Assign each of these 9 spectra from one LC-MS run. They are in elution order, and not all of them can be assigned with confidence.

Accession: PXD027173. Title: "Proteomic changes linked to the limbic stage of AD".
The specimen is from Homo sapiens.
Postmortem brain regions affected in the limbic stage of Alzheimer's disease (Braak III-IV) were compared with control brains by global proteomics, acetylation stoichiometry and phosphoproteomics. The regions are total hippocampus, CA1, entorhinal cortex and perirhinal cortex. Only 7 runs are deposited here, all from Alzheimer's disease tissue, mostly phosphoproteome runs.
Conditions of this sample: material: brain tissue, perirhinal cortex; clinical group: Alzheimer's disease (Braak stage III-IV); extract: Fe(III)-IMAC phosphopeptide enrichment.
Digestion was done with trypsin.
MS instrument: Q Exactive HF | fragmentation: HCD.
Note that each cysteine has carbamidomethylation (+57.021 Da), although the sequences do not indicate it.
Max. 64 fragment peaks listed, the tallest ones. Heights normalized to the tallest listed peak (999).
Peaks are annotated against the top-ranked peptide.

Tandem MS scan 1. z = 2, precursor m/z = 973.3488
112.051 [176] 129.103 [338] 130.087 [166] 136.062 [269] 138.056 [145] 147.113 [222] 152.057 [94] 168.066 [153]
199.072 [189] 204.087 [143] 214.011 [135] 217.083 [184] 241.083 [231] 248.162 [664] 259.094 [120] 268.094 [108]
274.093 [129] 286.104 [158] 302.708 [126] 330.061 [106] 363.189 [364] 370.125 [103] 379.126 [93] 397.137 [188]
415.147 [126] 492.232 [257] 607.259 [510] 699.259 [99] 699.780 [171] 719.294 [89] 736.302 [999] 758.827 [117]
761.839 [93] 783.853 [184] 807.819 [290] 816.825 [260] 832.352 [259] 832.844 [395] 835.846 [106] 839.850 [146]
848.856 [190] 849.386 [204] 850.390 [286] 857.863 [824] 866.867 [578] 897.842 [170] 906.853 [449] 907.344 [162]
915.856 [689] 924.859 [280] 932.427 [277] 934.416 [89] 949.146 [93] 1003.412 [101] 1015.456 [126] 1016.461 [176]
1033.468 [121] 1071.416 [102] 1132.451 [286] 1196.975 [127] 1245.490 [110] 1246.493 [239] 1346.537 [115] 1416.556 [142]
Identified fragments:
147.11 → y1
248.16 → y2
363.19 → y3
492.23 → y4
607.26 → y5
736.30 → y6
849.39 → y7
1245.49 → y10
1346.54 → y11
217.08 → b2
129.10 → y1-H2O
130.09 → y1-NH3
932.43 → y8-H3PO4
1033.47 → y9-H3PO4
1416.56 → y12-NH3
199.07 → b2-H2O
286.10 → b3-H3PO4
415.15 → b4-H3PO4
Possible peptides:
* ESS(ph)ESTNTT(ph)IEDEDTK [50%]
* ESSES(ph)TNTT(ph)IEDEDTK [25%]
* ESS(ph)ESTNT(ph)TIEDEDTK [10%]
* ESSES(ph)TNT(ph)TIEDEDTK [5%]
The site of the modification is ambiguous.
Species: Homo sapiens
Neutral mass: 1944.683 Da

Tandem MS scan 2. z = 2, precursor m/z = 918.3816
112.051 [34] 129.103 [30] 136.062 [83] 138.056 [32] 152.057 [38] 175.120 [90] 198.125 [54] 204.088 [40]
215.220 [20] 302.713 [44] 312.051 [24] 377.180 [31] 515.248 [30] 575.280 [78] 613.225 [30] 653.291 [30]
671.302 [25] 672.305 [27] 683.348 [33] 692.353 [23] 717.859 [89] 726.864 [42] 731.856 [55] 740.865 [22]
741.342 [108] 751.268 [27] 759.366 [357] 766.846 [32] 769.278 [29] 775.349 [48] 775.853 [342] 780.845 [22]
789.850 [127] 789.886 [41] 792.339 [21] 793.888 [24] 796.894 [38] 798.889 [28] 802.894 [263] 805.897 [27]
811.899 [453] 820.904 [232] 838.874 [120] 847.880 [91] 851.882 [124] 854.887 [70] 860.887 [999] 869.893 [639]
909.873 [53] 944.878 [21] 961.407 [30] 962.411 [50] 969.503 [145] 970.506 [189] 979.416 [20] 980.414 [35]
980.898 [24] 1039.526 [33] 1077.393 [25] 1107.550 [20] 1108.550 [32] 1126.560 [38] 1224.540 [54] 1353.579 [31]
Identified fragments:
175.12 → y1
377.18 → y3
575.28 → y5
759.37 → y7
969.50 → y9
613.23 → b5
1077.39 → b9
775.35 → y14-H3PO4++
515.25 → b5-H3PO4
769.28 → b7-H3PO4
979.42 → b9-H3PO4
909.87 → parent-NH3++
Possible peptides:
* TSS(ph)KES(ph)SPIPSPTSDR [40%]
* TSS(ph)KESS(ph)PIPSPTSDR [25%]
* T(ph)SSKES(ph)SPIPSPTSDR [5%]
* T(ph)SSKESS(ph)PIPSPTSDR [5%]
* another sequence or form [25%]
The site of the modification is ambiguous.
Neutral mass: 1834.749 Da

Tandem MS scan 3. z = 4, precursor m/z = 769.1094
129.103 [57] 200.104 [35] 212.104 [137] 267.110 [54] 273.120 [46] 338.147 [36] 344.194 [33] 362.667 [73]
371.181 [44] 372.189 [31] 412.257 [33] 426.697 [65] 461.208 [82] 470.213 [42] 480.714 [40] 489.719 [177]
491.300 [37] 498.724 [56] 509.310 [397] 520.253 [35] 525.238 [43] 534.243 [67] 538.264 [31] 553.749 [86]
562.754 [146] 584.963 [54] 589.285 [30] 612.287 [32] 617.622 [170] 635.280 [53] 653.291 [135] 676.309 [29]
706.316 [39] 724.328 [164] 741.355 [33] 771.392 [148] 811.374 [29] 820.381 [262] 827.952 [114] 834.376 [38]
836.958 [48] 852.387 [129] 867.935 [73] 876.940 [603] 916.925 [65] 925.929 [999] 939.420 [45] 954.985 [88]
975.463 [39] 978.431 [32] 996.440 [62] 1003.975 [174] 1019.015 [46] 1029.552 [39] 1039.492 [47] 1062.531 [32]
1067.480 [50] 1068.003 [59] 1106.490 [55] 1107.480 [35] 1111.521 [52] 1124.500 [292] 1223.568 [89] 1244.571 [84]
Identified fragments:
412.26 → y4
509.31 → y5
676.31 → y6
1029.55 → y9
820.38 → y15++
925.93 → y17++
617.62 → y17+++
975.46 → y18++
1003.98 → y19++
1039.49 → y20++
1068.00 → y21++
1111.52 → y22++
741.36 → y22+++
267.11 → b2
338.15 → b3
538.26 → b5
653.29 → b6
724.33 → b7
362.67 → b7++
852.39 → b8
426.70 → b8++
939.42 → b9
470.21 → b9++
996.44 → b10
498.72 → b10++
1067.48 → b11
534.24 → b11++
1124.50 → b12
562.75 → b12++
1223.57 → b13
612.29 → b13++
129.10 → y1-H2O
771.39 → y15-H3PO4++
811.37 → y15-H2O++
876.94 → y17-H3PO4++
916.93 → y17-H2O++
954.99 → y19-H3PO4++
1019.02 → y21-H3PO4++
1062.53 → y22-H3PO4++
520.25 → b5-H2O
635.28 → b6-H2O
706.32 → b7-H2O
834.38 → b8-H2O
461.21 → b9-H2O++
978.43 → b10-H2O
489.72 → b10-H2O++
525.24 → b11-H2O++
1106.49 → b12-H2O
1107.48 → b12-NH3
553.75 → b12-H2O++
200.10 → internal AQ
212.10 → internal PN
273.12 → internal QSG
Possible peptides:
* EHASIDAQSGAGVPNPSTSAS(ph)PKKS(ph)PPPAK [55%]
* EHASIDAQSGAGVPNPSTS(ph)ASPKKS(ph)PPPAK [15%]
* EHASIDAQSGAGVPNPS(ph)TSASPKKS(ph)PPPAK [15%]
* EHASIDAQSGAGVPNPST(ph)SASPKKS(ph)PPPAK [5%]
The site of the modification is ambiguous.
Species: Homo sapiens
Neutral mass: 3072.408 Da

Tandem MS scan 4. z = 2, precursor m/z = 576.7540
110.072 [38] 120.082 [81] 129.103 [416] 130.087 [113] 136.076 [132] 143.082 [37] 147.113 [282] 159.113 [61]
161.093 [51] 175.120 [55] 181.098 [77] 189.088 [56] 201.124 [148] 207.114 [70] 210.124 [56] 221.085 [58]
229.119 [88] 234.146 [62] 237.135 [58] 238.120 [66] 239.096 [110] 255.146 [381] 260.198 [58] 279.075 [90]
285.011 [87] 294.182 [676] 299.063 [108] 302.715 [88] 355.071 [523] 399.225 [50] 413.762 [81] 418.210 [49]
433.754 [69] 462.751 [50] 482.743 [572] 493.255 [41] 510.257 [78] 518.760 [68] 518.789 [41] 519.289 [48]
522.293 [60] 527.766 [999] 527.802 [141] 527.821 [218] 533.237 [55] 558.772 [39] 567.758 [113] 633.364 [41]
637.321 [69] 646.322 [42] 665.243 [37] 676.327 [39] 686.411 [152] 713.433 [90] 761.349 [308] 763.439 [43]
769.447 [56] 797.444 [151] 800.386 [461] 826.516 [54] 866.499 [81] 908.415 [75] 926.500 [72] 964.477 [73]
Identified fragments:
147.11 → y1
294.18 → y2
522.29 → y4
637.32 → y5
800.39 → y6
493.26 → y8++
129.10 → y1-H2O
130.09 → y1-NH3
255.15 → b3-H3PO4
418.21 → b4-H3PO4
533.24 → b5-H3PO4
646.32 → b6-H3PO4
761.35 → b7-H3PO4
908.42 → b8-H3PO4
527.77 → parent-H3PO4++
201.12 → internal DL-CO
229.12 → internal DL
120.08 → imm F
136.08 → imm Y
Possible peptides:
* S(ph)GKYDLDFK [99%]
Mass error: +3.0 ppm
Explained intensity: 51%
Species: Homo sapiens
Neutral mass: 1151.493 Da
Residues whose order the peaks leave open: G2-K3, L6-D7

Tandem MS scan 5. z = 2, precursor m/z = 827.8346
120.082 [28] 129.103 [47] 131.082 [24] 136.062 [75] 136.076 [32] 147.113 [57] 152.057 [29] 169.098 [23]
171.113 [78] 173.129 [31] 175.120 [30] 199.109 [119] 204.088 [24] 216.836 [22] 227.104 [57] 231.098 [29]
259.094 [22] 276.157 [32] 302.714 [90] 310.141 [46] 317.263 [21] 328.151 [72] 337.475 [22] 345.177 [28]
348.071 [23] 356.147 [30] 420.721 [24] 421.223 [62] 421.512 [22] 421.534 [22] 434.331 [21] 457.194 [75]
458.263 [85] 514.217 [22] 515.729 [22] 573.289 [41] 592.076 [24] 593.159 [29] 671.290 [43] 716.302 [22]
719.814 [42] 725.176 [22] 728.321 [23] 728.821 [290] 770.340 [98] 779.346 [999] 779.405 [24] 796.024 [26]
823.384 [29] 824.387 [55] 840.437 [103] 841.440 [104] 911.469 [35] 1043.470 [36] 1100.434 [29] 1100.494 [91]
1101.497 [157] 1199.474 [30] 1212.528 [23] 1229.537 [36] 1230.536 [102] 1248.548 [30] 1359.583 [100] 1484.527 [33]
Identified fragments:
147.11 → y1
276.16 → y2
199.11 → b2
328.15 → b3
457.19 → b4
514.22 → b5
129.10 → y1-H2O
345.18 → y3-H3PO4
458.26 → y4-H3PO4
573.29 → y5-H3PO4
823.38 → y7-H3PO4
1043.47 → y9-H3PO4
1100.49 → y10-H3PO4
1229.54 → y11-H3PO4
728.32 → y13-H3PO4++
310.14 → b3-H2O
171.11 → a2
356.15 → internal PEE
136.08 → imm Y
Possible peptides:
* TPEEGGYSYDIS(ph)EK [99%]
Mass error: +6.0 ppm
Explained intensity: 24%
Species: Homo sapiens
Neutral mass: 1653.655 Da
Residues whose order the peaks leave open: T1-P2, G6-S12

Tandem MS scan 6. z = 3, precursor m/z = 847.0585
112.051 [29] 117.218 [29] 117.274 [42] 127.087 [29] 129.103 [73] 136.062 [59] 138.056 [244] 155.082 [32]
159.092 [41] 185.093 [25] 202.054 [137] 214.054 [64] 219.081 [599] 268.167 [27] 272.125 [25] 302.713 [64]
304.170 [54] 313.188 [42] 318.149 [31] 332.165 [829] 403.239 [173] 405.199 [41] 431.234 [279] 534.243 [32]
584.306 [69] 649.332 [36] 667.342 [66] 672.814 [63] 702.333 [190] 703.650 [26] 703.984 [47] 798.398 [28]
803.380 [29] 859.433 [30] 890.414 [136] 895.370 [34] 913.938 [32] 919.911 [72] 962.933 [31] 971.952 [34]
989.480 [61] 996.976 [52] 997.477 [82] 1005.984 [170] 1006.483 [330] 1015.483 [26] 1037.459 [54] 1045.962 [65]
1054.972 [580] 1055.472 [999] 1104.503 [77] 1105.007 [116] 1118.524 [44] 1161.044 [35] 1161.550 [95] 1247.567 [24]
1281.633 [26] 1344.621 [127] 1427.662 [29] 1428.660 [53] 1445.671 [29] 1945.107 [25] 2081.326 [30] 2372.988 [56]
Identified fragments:
405.20 → y3
534.24 → y4
702.33 → y6
803.38 → y7
890.41 → y8
989.48 → y9
1118.52 → y10
1247.57 → y11
1344.62 → y12
672.81 → y12++
1445.67 → y13
962.93 → y17++
1054.97 → y19++
1104.50 → y20++
1161.04 → y21++
219.08 → b2
332.17 → b3
431.23 → b4
129.10 → y1-H2O
1427.66 → y13-H2O
913.94 → y17-H3PO4++
1005.98 → y19-H3PO4++
1045.96 → y19-H2O++
155.08 → b2-CH4SO
268.17 → b3-CH4SO
304.17 → a3
403.24 → a4
185.09 → internal PS
313.19 → internal PSK
1006.48 → y19-H3PO4++ 13C
1055.47 → y19++ 13C
1105.01 → y20++ 13C
1161.55 → y21++ 13C
Possible peptides:
* AM(ox)IVPSS(ph)PSKTPEEVSTPAEEEK [85%]
* AM(ox)IVPSSPS(ph)KTPEEVSTPAEEEK [10%]
The site of the modification is ambiguous.
Mass error: +3.5 ppm
Explained intensity: 77%
Species: Homo sapiens
Neutral mass: 2538.154 Da
Residues whose order the peaks leave open: A1-M2, P5-S6, S7-K10, P18-A19, E21-K23

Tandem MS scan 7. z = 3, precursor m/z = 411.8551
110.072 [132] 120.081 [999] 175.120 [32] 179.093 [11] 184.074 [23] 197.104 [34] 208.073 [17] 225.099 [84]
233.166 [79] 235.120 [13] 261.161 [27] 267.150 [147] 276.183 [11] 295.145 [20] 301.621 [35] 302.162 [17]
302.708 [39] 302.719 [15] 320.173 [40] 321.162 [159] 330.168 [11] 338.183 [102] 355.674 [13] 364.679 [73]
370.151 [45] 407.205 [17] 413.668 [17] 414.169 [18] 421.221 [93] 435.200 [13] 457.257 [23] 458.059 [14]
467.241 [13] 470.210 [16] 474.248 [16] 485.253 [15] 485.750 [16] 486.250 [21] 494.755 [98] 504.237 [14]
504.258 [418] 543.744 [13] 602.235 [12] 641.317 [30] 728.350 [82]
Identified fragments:
175.12 → y1
338.18 → y2
602.24 → y4
301.62 → y4++
370.15 → y5++
413.67 → y6++
470.21 → y7++
543.74 → y8++
295.15 → b2
320.17 → y2-H2O
407.21 → y3-H3PO4
504.26 → y4-H3PO4
641.32 → y5-H3PO4
321.16 → y5-H3PO4++
728.35 → y6-H3PO4
364.68 → y6-H3PO4++
421.22 → y7-H3PO4++
494.76 → y8-H3PO4++
267.15 → a2
197.10 → internal SH-CO
225.10 → internal SH
233.17 → internal FL-CO
235.12 → internal HP
261.16 → internal FL
485.25 → internal FLSH
110.07 → imm H
120.08 → imm F
414.17 → y6++ 13C
Possible peptides:
* FFLSHPS(ph)YR [99%]
Mass error: +4.5 ppm
Explained intensity: 91%
Species: Homo sapiens
Neutral mass: 1232.543 Da
Residues whose order the peaks leave open: P6-S7

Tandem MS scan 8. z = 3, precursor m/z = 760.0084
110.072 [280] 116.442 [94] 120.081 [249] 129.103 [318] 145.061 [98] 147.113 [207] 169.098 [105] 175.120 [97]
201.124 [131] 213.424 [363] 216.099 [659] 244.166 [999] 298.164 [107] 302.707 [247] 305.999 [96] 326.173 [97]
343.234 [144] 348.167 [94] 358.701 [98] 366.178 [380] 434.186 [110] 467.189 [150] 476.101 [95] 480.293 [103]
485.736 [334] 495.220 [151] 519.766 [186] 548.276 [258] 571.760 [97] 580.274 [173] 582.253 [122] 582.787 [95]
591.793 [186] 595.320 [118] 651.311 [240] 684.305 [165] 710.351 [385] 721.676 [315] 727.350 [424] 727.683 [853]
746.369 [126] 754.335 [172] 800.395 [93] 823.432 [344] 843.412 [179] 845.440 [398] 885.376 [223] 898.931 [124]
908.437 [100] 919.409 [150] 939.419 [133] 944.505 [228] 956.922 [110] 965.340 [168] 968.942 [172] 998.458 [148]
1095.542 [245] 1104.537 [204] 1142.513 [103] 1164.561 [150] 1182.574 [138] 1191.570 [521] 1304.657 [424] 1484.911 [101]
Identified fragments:
147.11 → y1
244.17 → y2
343.23 → y3
480.29 → y4
595.32 → y5
298.16 → y5++
710.35 → y6
823.43 → y7
519.77 → y9++
1095.54 → y10
548.28 → y10++
1182.57 → y11
591.79 → y11++
956.92 → y17++
366.18 → b3
495.22 → b4
582.25 → b5
129.10 → y1-H2O
1164.56 → y11-H2O
582.79 → y11-H2O++
843.41 → y16-H3PO4++
348.17 → b3-H2O
885.38 → b8-H3PO4
965.34 → b8-H2O
998.46 → b9-H3PO4
1142.51 → b11-H3PO4
571.76 → b11-H3PO4++
919.41 → b17-H3PO4++
968.94 → b18-H3PO4++
201.12 → a2
727.35 → parent-H3PO4+++
754.34 → parent-NH3+++
145.06 → internal SG
216.10 → internal SQ
467.19 → internal DDHV
110.07 → imm H
120.08 → imm F
727.68 → parent-H3PO4+++ 13C
Possible peptides:
* DLHESS(ph)FSLSGSQIDDHVPK [80%]
* DLHESSFS(ph)LSGSQIDDHVPK [15%]
The site of the modification is ambiguous.
Species: Homo sapiens
Neutral mass: 2277.003 Da

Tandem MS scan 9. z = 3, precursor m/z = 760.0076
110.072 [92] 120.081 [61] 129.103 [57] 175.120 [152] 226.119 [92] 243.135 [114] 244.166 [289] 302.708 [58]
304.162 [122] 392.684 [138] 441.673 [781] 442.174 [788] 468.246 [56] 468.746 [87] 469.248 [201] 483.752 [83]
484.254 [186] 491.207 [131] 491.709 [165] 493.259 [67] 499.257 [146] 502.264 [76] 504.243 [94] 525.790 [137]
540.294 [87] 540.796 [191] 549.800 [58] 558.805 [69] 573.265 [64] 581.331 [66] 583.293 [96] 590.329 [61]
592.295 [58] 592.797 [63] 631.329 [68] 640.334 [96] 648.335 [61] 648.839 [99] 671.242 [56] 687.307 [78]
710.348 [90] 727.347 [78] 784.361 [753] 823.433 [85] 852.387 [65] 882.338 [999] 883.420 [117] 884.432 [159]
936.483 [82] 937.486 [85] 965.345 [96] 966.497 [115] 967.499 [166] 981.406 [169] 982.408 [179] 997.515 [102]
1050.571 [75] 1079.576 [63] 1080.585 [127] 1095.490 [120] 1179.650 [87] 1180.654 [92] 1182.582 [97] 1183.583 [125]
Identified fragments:
244.17 → y2
710.35 → y6
823.43 → y7
1182.58 → y11
648.34 → y12++
129.10 → y1-H2O
965.35 → b8-H2O
727.35 → parent-H3PO4+++
110.07 → imm H
120.08 → imm F
1183.58 → y11 13C
Possible peptides:
* DLHES(ph)SFSLSGSQIDDHVPK [45%]
* DLHESS(ph)FSLSGSQIDDHVPK [25%]
* DLHESSFS(ph)LSGSQIDDHVPK [15%]
The site of the modification is ambiguous.
Species: Homo sapiens
Neutral mass: 2277.001 Da